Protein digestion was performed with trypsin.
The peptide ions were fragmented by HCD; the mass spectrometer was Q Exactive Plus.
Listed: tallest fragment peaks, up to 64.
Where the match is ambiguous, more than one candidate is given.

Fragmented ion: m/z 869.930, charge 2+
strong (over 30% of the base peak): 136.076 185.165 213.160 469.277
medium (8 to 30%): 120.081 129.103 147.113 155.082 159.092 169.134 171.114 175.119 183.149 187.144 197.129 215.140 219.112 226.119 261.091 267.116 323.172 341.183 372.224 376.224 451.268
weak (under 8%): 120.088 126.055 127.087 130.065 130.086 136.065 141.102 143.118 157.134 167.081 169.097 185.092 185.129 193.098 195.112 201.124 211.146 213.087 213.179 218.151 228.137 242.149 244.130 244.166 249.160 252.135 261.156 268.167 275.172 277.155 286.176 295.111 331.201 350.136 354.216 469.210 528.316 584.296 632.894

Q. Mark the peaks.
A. {"147.113": "y1 +K", "218.151": "y2 +A", "275.172": "y3 +G", "372.224": "y4 +P", "469.277": "y5 +P", "213.160": "b2 +VL", "376.224": "b3 +Y", "129.103": "y1-H2O", "130.086": "y1-NH3", "201.124": "y2-NH3", "354.216": "y4-H2O", "185.165": "a2", "127.087": "internal PG-CO", "155.082": "internal PG", "185.092": "internal DP-CO", "195.112": "internal PP", "213.087": "internal DP", "226.119": "internal PGA", "249.160": "internal LY-CO", "252.135": "internal PPG", "261.091": "internal ME", "267.116": "internal YM-CO", "277.155": "internal LY", "295.111": "internal YM", "323.172": "internal PPGA", "350.136": "internal EGY", "136.076": "imm. Y", "159.092": "imm. W"}

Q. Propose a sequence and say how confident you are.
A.
- VLYMEGYLWDPPGAK, confident, 99%

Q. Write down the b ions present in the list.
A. b2 and b3.

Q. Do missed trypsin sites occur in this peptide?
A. Missed sites: 0.